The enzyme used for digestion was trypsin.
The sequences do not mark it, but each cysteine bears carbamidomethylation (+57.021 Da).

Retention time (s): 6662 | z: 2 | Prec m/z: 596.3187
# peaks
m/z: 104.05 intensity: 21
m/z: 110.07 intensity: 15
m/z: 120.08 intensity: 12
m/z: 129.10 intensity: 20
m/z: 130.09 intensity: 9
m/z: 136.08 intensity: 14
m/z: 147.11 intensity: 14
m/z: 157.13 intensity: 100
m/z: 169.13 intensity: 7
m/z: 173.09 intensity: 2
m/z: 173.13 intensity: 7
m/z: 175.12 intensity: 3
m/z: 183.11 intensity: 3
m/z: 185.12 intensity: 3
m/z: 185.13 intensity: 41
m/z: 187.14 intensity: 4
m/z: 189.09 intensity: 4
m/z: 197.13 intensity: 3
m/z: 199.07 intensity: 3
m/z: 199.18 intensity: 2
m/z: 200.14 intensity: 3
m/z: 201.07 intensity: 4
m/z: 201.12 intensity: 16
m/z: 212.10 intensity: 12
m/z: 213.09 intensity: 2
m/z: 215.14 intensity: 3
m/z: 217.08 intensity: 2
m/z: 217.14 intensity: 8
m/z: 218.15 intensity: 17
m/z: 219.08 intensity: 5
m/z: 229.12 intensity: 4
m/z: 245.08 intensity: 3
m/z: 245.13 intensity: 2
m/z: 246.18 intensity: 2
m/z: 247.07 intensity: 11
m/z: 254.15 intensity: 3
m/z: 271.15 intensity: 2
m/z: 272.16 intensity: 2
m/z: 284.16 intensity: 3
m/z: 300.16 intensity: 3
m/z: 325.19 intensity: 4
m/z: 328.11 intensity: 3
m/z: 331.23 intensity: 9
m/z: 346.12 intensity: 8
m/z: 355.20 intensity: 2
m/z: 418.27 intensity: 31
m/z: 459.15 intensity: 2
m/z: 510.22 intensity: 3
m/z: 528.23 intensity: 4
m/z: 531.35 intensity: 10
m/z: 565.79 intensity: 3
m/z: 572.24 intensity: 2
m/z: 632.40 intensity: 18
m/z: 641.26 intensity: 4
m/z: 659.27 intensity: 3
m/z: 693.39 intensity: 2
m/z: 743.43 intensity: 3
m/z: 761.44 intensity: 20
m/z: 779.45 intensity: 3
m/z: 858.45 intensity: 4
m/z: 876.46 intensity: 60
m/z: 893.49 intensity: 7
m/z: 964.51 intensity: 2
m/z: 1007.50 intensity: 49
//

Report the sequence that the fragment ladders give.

A precursor at m/z 596.3187 with charge 2+ means a neutral mass of 1190.623 Da.

From the C-terminus, the y series, with water plus one proton (19.018) as its origin:
y1 147.11: +128.09 = K
y2 218.15: +71.04 = A
y3 331.23: +113.08 = L/I
y4 418.27: +87.04 = S
y5 531.35: +113.08 = L/I
y6 632.40: +101.05 = T
y7 761.44: +129.04 = E
y8 876.46: +115.02 = D
y9 1007.50: +131.04 = M
What is left from the last y ion to MH+: 184.13 = a gap, perhaps A + L/I

Together the steps give (184.13 Da)MDETLSLAK, with each open stretch written as its mass. Mass does not tell L from I, so L stands for either.

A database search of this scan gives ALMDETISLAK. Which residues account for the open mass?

184.13 = AL (calculated 184.121)
Its calculated mass is 1190.622 Da, and the precursor gives 1190.623.

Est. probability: 99%
Fragment matches:
m/z 157.13: a2
m/z 876.46: y8
m/z 1007.50: y9
m/z 185.13: b2
m/z 418.27: y4
m/z 104.05: Imm-M
m/z 761.44: y7
m/z 129.10: y1-H2O
m/z 632.40: y6
m/z 218.15: y2
m/z 201.12: y2-NH3
m/z 147.11: y1
m/z 247.07: int MD
m/z 531.35: y5
m/z 331.23: y3
m/z 130.09: y1-NH3
m/z 217.14: int LM-CO
m/z 346.12: int DET
m/z 219.08: int MD-CO
m/z 187.14: int TI-CO
m/z 858.45: y8-H2O
m/z 328.11: int DET-H2O
m/z 245.08: int DE
m/z 215.14: int TI
m/z 200.14: y2-H2O
m/z 197.13: int TI-H2O
m/z 254.15: int SLA-H2O
m/z 743.43: y7-H2O
m/z 217.08: int DE-CO
m/z 272.16: int SLA
m/z 245.13: int LM